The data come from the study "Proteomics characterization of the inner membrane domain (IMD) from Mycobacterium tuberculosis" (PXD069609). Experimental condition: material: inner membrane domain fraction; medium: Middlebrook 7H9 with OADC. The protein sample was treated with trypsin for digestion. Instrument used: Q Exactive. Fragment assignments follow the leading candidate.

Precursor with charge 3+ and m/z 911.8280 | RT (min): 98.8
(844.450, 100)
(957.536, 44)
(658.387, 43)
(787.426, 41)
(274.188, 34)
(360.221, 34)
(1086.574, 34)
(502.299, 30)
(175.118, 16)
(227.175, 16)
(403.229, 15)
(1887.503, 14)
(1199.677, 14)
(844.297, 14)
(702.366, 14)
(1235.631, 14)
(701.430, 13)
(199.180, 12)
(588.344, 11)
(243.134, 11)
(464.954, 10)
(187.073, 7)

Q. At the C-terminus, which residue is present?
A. The residue is arginine (R).

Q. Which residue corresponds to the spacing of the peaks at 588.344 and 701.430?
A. They sit 113.086 apart, and that matches leucine or isoleucine (L/I) (residue mass 113.084).

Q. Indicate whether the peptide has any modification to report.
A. Nope.

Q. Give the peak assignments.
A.
y1 +R 175.118
y2 +V 274.188
y3 +E 403.229
y4 +V 502.299
y6 +GV 658.387
y7 +E 787.426
y8 +G 844.450
y9 +I 957.536
y10 +E 1086.574
y11 +L 1199.677
b2 +IL 227.175
b5 +VFD 588.344
b6 +L 701.430
b12 1235.631
a2 199.180
internal GE 187.073
internal LE 243.134

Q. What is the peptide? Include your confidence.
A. ILVFDLGGGTFDVSLLEIGEGVVEVR 0.99

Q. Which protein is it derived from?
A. Chaperone protein DnaK (dnaK, P9WMJ9), residues 166 to 191.

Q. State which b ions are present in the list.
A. b2, b5, b6 and b12.

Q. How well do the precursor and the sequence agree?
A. The theoretical value, m/z 911.8285, yields a relative error of -0.5 ppm.